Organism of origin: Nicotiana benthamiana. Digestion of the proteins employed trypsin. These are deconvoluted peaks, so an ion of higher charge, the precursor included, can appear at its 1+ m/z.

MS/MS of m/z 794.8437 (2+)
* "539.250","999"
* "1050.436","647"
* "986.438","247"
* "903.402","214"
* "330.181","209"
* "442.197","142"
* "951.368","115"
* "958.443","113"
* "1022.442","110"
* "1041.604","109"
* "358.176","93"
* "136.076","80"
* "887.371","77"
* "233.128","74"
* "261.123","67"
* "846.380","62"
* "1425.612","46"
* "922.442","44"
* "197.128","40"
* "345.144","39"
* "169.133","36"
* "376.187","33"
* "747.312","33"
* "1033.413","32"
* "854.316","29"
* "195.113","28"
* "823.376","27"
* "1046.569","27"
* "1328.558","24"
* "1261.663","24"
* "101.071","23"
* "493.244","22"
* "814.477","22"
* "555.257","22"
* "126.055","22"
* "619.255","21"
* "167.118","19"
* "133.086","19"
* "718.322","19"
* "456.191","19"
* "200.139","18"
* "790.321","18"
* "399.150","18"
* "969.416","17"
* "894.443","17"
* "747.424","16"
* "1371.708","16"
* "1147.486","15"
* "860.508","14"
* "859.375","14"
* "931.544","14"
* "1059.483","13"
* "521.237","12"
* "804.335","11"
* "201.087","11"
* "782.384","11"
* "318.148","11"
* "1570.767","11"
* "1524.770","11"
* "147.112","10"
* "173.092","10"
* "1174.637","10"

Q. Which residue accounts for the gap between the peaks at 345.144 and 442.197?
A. The gap comes to 97.053. The residue that fits is proline (P), residue mass 97.053.

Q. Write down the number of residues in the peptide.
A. Peptide length = 14 residues.

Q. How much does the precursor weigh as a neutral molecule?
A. 1587.673 Da; that is (m/z − 1.00728) times 2.

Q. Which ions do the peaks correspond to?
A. 345.144 (y2+) | 442.197 (y3+) | 539.250 (y4+) | 197.128 (b2+) | 555.257 (b6+) | 718.322 (b7+) | 846.380 (b8+) | 903.402 (b9+) | 1050.436 (b10+) | 1147.486 (b11+) | 521.237 (y4-H2O+) | 1328.558 (y12-CH4SO+) | 1425.612 (y13-CH4SO+) | 782.384 (b8-CH4SO+) | 986.438 (b10-CH4SO+) | 1033.413 (b10-NH3+) | 169.133 (a2+) | 1022.442 (a10+) | 167.118 (internal PP-CO) | 195.113 (internal PP) | 233.128 (internal PY-CO) | 261.123 (internal PY) | 358.176 (internal PPY) | 456.191 (internal PPGGM[+15.9949]) | 619.255 (internal PPGGM[+15.9949]Y) | 101.071 (imm(Q)) | 136.076 (imm(Y))

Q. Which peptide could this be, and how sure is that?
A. VPPGGM[+15.9949]YQGM[+15.9949]PPYY (98%)

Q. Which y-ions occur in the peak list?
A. y2, y3 and y4.

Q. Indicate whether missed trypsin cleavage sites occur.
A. It has none.